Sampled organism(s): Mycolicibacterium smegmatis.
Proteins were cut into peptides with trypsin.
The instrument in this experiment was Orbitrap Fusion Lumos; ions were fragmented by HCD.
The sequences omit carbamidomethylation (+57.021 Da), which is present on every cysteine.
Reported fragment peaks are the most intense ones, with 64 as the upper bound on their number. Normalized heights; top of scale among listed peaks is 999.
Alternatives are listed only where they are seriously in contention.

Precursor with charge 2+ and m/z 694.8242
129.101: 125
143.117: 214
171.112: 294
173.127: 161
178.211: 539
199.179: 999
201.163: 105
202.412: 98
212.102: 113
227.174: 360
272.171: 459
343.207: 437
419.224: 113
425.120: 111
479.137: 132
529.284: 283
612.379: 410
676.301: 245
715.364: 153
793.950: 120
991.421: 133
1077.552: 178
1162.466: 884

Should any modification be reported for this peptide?
No.

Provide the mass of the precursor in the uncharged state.
It comes to 1387.634 Da, via (m/z − 1.00728) × 2.

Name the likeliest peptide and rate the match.
LLGDDCWWAPR [99%]

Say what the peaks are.
143.117 internal-LG-CO, 171.112 internal-LG, 199.179 a2, 227.174 b2, 272.171 y2, 343.207 y3, 529.284 y4, 715.364 y5, 1162.466 y9